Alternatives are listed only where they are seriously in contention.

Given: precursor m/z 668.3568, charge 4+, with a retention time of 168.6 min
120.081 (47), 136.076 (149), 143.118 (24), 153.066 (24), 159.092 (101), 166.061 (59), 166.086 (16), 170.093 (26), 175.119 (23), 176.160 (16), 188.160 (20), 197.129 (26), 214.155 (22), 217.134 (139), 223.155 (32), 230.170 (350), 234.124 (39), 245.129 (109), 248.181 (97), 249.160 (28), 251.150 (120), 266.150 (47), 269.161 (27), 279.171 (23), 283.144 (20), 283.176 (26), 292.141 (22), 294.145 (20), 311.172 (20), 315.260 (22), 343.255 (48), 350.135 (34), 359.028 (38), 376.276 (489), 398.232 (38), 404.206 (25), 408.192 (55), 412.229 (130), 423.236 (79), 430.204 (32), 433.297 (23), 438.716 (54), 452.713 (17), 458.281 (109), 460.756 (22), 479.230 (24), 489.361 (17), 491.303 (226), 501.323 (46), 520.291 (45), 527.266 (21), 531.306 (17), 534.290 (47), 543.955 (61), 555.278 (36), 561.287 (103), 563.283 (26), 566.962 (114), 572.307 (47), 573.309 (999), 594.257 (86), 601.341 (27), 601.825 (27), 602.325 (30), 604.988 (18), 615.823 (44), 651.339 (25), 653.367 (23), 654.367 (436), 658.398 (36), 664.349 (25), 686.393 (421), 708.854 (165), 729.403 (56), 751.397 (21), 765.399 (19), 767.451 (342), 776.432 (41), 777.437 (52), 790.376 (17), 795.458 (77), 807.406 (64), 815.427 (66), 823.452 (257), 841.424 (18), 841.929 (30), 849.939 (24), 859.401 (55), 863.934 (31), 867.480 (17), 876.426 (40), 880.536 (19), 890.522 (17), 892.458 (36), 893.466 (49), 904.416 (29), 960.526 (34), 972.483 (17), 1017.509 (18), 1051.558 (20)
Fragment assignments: 376.276: y1; 491.303: y2; 654.367: y3; 767.451: y4; 880.536: y5; 343.255: b1; 458.281: b2; 573.309: b3; 686.393: b4; 823.452: b5; 412.229: b5^2; 460.756: b6^2; 534.290: b7^2; 615.823: b8^2; 651.339: b9^2; 708.854: b10^2; 765.399: b11^2; 315.260: a1; 658.398: a4; 795.458: a5; 217.134: int(PF-CO); 223.155: int(IH-CO); 245.129: int(PF); 251.150: int(IH); 350.135: int(YAD); 408.192: int(PFY); 479.230: int(PFYA); 594.257: int(PFYAD); 120.081: F immonium; 136.076: Y immonium; 230.170: cleaved tag
Top candidate: [+229.1629]-LDDIHPFYADLM[+15.9949]NILYDK[+229.1629]
P(correct): 90%
Molecular formula: C118[13C]8H190N24[15N]2O35S
Calculated monoisotopic mass: 2669.3817 Da
Precursor mass error: +6.1 ppm
Explained intensity: 67%
Species: Homo sapiens
Residues whose order the peaks leave open: M12-N13

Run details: The sample was obtained from Homo sapiens. Conditions of this sample: material: lung tissue; clinical group: never-smoker lung adenocarcinoma without EGFR or ALK alteration; extract: tryptic peptides, high-pH reversed-phase fraction, global proteome; fraction: 7. Proteins were subjected to digestion with trypsin. Mass spectrometer Q Exactive, fragmentation HCD.